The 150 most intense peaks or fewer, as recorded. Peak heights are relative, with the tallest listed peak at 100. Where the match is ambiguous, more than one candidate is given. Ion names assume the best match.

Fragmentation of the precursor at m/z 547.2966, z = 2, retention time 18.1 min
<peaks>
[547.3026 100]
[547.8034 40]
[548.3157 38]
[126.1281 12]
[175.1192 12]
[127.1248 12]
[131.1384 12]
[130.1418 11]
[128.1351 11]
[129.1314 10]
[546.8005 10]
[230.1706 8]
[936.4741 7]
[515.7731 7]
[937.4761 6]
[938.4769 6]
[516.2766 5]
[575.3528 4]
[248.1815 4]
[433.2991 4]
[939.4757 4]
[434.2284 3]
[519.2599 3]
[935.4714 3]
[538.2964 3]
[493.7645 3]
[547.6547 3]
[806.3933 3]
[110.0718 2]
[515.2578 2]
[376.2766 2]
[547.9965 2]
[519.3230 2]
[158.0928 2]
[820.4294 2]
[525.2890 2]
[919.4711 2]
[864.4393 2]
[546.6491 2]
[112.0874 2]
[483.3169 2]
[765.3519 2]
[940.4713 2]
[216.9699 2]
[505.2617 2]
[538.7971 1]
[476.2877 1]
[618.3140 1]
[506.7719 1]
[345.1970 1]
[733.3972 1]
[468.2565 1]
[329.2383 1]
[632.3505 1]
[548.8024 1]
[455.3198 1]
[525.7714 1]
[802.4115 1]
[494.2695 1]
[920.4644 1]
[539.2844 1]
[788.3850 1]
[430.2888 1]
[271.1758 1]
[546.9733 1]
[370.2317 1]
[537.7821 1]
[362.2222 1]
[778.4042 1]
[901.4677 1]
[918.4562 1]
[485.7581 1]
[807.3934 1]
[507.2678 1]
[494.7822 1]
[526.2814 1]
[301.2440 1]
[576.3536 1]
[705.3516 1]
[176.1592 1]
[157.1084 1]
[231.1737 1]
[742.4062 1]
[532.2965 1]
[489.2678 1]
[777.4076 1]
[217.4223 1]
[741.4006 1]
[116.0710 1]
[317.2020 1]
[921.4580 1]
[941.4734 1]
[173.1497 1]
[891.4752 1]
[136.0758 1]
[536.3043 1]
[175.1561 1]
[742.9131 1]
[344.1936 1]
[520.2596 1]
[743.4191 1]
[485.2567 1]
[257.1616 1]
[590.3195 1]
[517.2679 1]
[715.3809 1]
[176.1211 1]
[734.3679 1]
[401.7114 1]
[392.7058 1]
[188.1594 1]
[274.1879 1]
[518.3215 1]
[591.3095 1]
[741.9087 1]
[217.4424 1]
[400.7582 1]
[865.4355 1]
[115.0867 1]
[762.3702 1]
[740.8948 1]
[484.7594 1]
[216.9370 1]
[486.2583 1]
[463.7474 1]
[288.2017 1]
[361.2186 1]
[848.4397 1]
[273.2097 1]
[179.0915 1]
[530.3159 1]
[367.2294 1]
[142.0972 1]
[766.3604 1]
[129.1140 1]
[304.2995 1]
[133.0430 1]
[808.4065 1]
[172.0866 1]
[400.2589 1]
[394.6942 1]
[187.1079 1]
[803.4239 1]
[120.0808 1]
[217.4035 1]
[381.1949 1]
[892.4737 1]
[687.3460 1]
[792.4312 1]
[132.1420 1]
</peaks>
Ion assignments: 126.1281 = reporter ion, 175.1192 = y1, 127.1248 = reporter ion, 131.1384 = reporter ion, 130.1418 = reporter ion, 128.1351 = reporter ion, 129.1314 = reporter ion, 230.1706 = whole tag, 538.2964 = precursor-H2O^2, 806.3933 = b5, 158.0928 = y1-NH3, 919.4711 = b6, 112.0874 = imm. R-NH3, 765.3519 = y6, 538.7971 = precursor-H2O^2 M+1, 476.2877 = y4, 618.3140 = b3, 329.2383 = b1, 788.3850 = b5-H2O, 271.1758 = y2-NH3, 901.4677 = b6-H2O, 807.3934 = b5 M+1, 301.2440 = a1, 705.3516 = b4, 157.1084 = y1-H2O, 231.1737 = whole tag M+1, 489.2678 = b2, 891.4752 = a6, 590.3195 = a3, 176.1211 = y1 M+1, 288.2017 = y2, 766.3604 = y6 M+1, 129.1140 = imm. R, 133.0430 = imm. C(cam), 892.4737 = a6 M+1, 687.3460 = b4-H2O, 132.1420 = reporter ion M+1
Putative IDs:
- (tmt)-VC(cam)ESTLR, firm
Mods: a TMT 6/10/11-plex tag on the N-terminus and carbamidomethylation on C2
Precursor error: -1.3 ppm
Bonds covered: 6 of 6
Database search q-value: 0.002
Species: Rattus norvegicus
Another precursor seems to contribute: (tmt)-SSDLTSVR (2+, m/z 547.31): 274.1879 = y2, 361.2186 = y3, 519.2599 = b3, 575.3528 = y5, 733.3972 = b5, 777.4076 = y7, 820.4294 = b6

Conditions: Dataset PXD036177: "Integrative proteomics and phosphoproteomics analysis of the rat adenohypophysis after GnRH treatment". Biological source: Rattus norvegicus. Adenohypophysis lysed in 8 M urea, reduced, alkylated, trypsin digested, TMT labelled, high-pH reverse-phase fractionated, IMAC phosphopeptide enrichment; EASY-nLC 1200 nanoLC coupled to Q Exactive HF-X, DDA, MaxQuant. Experimental condition: material: adenohypophysis; multiplexed conditions: negative control and GnRH (gonadorelin) treated. Digestion: trypsin. Fragmentation: HCD.